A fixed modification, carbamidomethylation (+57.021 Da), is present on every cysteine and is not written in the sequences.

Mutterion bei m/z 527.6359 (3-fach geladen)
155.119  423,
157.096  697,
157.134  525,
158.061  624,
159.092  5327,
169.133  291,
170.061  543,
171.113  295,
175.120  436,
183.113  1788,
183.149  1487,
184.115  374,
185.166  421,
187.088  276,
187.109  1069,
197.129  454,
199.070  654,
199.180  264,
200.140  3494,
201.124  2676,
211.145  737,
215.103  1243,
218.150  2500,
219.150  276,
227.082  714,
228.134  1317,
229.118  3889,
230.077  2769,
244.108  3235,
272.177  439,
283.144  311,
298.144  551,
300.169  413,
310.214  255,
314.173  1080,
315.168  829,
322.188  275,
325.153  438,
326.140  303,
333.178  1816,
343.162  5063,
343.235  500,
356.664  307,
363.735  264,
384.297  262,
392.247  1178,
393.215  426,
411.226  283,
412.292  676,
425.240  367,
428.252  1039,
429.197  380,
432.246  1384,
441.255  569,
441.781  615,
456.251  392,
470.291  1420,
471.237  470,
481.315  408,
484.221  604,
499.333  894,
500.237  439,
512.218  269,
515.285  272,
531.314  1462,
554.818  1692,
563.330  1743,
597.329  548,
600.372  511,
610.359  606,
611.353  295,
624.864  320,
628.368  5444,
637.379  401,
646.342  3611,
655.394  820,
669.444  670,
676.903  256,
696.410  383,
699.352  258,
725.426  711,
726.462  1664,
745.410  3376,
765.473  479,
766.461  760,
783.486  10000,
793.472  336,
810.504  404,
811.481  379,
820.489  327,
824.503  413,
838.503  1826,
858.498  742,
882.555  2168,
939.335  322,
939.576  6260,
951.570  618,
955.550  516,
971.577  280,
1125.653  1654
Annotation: 343.24: y3 +PVK; 499.33: y4 +R; 669.44: y6 +GI; 726.46: y7 +G; 363.74: y7^2; 783.49: y8 +G; 392.25: y8^2; 882.56: y9 +V; 441.78: y9^2; 939.58: y10 +G; 470.29: y10^2; 1125.65: y11 +W; 563.33: y11^2; 676.90: y13^2 +NI; 229.12: b2 +LD; 343.16: b3 +N; 456.25: b4 +I; 699.35: b6 +WG; 766.46: y8-NH3; 554.82: y11-NH3^2; 611.35: y12-NH3^2; 325.15: b3-H2O; 326.14: b3-NH3; 201.12: a2; 315.17: a3; 428.25: a4; 157.10: int(GV); 169.13: int(PV-CO); 171.11: int(GI); 197.13: int(PV); 200.14: int(NI-CO); 228.13: int(NI); 230.08: int(DN); 244.11: int(WG); 272.18: int(IW-CO); 300.17: int(IW); 471.24: int(NIWG); 159.09: imm. W
Proposed sequence: LDNIWGVGGGIRPVK - 0.99
Modifications: none | Elemental formula: C72H117N21O19 | Precursor mass error: +1.5 ppm | Backbone bonds with an ion: 10 of 14 | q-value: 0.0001 | Neutral mass: 1579.886 Da | Stretches of unproven order: L1-D2, G10-I11, P13-K15
Probable co-eluting peptide: KVAISEPLVDVVDAK, charge 3, m/z 528.31; its peaks: 218.15: y2; 333.18: y3; 412.29: b4; 432.25: y4; 531.31: y5; 628.37: b6; 646.34: y6; 745.41: y7; 838.50: b8; 858.50: y8; 955.55: y9

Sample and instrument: Organism(s): Bombyx mori. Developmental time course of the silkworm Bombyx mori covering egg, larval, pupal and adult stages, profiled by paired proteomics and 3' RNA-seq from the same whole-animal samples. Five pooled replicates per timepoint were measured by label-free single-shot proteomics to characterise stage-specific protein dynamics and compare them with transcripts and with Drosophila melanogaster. Recorded for this sample: material: whole animal; time: egg, freshly laid (white); stage: egg. The proteins underwent trypsin digestion. Spectra from Orbitrap Exploris 480, fragmentation method HCD.